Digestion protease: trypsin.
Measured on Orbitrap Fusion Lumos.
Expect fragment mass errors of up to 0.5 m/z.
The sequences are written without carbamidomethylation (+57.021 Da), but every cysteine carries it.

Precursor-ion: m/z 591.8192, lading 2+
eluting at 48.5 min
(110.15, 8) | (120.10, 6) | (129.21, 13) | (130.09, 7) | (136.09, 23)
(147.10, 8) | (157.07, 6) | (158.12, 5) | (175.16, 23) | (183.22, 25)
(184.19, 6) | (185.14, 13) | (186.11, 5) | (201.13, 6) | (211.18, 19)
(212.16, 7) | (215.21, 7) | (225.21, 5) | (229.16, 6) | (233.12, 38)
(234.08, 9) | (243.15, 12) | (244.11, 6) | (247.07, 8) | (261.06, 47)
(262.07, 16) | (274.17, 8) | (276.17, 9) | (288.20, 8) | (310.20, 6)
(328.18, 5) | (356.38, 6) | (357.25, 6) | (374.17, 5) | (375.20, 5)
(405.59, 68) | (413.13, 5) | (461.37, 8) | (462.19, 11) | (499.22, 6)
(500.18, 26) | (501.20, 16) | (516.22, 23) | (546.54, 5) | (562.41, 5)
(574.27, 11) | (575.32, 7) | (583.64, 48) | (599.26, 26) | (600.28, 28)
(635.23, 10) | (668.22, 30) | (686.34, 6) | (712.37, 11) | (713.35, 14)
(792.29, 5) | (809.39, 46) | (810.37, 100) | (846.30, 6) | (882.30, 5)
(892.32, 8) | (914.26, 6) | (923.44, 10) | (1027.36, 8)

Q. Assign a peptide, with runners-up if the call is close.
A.
1) EMLPLVSTHR [very high, 99%]

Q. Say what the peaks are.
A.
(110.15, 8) [immonium H] | (120.10, 6) [none] | (129.21, 13) [none] | (130.09, 7) [none] | (136.09, 23) [none]
(147.10, 8) [none] | (157.07, 6) [y1-18] | (158.12, 5) [none] | (175.16, 23) [y1] | (183.22, 25) [none]
(184.19, 6) [none] | (185.14, 13) [none] | (186.11, 5) [none] | (201.13, 6) [none] | (211.18, 19) [none]
(212.16, 7) [none] | (215.21, 7) [none] | (225.21, 5) [none] | (229.16, 6) [none] | (233.12, 38) [a2]
(234.08, 9) [none] | (243.15, 12) [b2-18] | (244.11, 6) [none] | (247.07, 8) [none] | (261.06, 47) [b2]
(262.07, 16) [none] | (274.17, 8) [none] | (276.17, 9) [none] | (288.20, 8) [none] | (310.20, 6) [none]
(328.18, 5) [none] | (356.38, 6) [none] | (357.25, 6) [none] | (374.17, 5) [b3] | (375.20, 5) [none]
(405.59, 68) [y7^2] | (413.13, 5) [y3] | (461.37, 8) [none] | (462.19, 11) [y8^2] | (499.22, 6) [none]
(500.18, 26) [y4] | (501.20, 16) [none] | (516.22, 23) [none] | (546.54, 5) [none] | (562.41, 5) [none]
(574.27, 11) [none] | (575.32, 7) [none] | (583.64, 48) [precursor-17^2] | (599.26, 26) [y5] | (600.28, 28) [none]
(635.23, 10) [none] | (668.22, 30) [none] | (686.34, 6) [none] | (712.37, 11) [y6] | (713.35, 14) [none]
(792.29, 5) [y7-17] | (809.39, 46) [y7] | (810.37, 100) [none] | (846.30, 6) [none] | (882.30, 5) [none]
(892.32, 8) [none] | (914.26, 6) [none] | (923.44, 10) [none] | (1027.36, 8) [none]

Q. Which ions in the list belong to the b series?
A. b2 and b3.

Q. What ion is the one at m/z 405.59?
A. The m/z 405.59 peak is y7^2, meaning the last 7 residues (PLVSTHR), charge 2+.

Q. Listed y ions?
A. y1, y3, y4, y5, y6, y7 and y8.